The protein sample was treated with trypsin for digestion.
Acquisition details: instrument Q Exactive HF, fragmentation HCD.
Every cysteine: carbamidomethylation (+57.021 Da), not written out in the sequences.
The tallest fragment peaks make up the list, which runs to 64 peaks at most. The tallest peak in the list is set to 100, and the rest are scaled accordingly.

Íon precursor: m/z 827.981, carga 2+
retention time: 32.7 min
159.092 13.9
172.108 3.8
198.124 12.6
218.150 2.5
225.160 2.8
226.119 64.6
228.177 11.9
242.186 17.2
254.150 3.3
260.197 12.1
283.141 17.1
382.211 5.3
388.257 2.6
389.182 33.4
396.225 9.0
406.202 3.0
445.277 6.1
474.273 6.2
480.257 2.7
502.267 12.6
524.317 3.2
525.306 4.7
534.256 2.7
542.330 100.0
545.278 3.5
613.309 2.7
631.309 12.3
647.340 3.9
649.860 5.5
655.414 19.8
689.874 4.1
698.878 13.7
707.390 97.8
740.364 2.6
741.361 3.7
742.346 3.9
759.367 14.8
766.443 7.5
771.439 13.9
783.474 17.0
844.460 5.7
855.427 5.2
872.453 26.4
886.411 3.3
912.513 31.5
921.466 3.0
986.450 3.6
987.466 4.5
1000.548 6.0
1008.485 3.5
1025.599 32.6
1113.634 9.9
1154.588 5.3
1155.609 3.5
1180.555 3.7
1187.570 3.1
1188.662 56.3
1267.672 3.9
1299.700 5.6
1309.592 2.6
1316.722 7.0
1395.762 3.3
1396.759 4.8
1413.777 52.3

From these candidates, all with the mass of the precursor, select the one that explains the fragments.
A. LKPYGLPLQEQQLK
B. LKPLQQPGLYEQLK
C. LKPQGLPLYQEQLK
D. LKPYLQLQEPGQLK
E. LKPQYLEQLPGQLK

E, namely LKPQYLEQLPGQLK.

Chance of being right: 0.99
Ion assignments: 260.197 y2; 388.257 y3; 445.277 y4; 542.330 y5; 655.414 y6; 783.474 y7; 912.513 y8; 1025.599 y9; 1188.662 y10; 1316.722 y11; 1413.777 y12; 707.390 y12²⁺; 771.439 y13²⁺; 242.186 b2; 1000.548 b8; 1113.634 b9; 1395.762 b12; 525.306 y5-NH3; 766.443 y7-NH3; 1299.700 y11-NH3; 649.860 y11-H2O²⁺; 1396.759 y12-NH3; 698.878 y12-NH3²⁺; 225.160 b2-NH3; 689.874 b12-NH3²⁺; 198.124 int(PQ-CO); 226.119 int(PQ); 283.141 int(PGQ); 389.182 int(PQY); 396.225 int(QLPG); 502.267 int(PQYL); 534.256 int(QYLE); 631.309 int(PQYLE); 759.367 int(PQYLEQ)